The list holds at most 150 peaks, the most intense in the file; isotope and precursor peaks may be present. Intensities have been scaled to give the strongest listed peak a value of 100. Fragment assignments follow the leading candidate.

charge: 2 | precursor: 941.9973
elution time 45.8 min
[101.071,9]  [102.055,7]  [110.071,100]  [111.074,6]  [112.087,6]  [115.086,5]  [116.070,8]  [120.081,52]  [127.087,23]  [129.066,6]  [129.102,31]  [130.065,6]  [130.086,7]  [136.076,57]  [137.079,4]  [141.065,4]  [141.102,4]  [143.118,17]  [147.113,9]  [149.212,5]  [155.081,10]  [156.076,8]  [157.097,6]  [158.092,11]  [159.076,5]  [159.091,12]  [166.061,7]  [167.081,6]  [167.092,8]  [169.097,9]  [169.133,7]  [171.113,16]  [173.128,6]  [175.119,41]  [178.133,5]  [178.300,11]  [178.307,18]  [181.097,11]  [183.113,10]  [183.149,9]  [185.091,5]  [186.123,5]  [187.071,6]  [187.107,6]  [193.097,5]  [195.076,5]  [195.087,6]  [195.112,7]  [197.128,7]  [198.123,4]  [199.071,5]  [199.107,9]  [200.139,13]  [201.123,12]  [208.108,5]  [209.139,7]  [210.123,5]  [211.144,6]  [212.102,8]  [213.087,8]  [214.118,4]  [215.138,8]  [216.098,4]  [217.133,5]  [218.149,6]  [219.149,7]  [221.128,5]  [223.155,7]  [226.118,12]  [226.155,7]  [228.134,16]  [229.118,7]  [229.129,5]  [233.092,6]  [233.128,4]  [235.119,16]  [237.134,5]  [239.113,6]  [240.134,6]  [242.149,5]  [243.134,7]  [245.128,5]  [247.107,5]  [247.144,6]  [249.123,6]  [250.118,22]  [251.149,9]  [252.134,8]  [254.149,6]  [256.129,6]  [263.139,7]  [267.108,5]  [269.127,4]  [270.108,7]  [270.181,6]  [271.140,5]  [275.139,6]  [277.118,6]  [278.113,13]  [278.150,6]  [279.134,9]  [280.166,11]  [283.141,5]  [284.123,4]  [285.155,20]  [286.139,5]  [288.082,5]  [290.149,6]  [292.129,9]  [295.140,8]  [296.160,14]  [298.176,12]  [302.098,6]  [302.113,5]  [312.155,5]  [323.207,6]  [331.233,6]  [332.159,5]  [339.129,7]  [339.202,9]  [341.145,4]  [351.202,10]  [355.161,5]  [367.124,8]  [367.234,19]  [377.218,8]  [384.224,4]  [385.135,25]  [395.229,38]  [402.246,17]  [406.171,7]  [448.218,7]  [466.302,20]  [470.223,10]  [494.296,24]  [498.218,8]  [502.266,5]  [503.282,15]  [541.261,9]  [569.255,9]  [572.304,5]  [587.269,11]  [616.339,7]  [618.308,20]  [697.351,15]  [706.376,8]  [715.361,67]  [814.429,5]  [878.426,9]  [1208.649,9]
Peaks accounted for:
147.11  y1
218.15  y2
331.23  y3
503.28  y5
618.31  y6
715.36  y7
814.43  y8
1208.65  y12
157.10  b2
270.18  b3
384.22  b4
130.09  y1-17
200.14  y2-18
201.12  y2-17
697.35  y7-18
129.10  a2
270.11  internal-PN[Deamidated]G
278.15  internal-PPT-18
280.17  internal-PTV-18
285.16  internal-GIN
286.14  internal-GDL
288.08  internal-N[Deamidated]GD
296.16  internal-PPT
298.18  internal-PTV
312.16  internal-VPN[Deamidated]
385.14  internal-PN[Deamidated]GD
395.23  internal-PPTV
406.17  internal-NYQ
448.22  internal-GINY
494.30  internal-PPTVV
498.22  internal-PN[Deamidated]GDL
569.26  internal-PN[Deamidated]GDLA
101.07  immonium Q
136.08  immonium Y
137.08  immonium Y 13C
Call: VGINYQPPTVVPN[Deamidated]GDLAK - 0.99
Theoretical neutral mass: 1881.9836 Da
Intensity explained: 32%
Cleavages seen: 11 of 17
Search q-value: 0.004
From protein: Tubulin alpha chain (O3P69_011176, A0AAW0ST09)
Residues: 353-370
Taxon: Scylla paramamosain
Precursor neutral mass: 1881.980 Da
Order not shown by the fragments: V1-G2, Y5-Q6, P7-V10, G14-D15

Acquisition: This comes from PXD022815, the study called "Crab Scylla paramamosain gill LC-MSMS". The sample was prepared from Scylla paramamosain. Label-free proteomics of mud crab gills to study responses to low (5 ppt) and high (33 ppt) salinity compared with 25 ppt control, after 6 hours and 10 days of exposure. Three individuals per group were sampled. The digestion used trypsin. The instrument was Orbitrap Fusion Lumos, and the fragmentation method was HCD.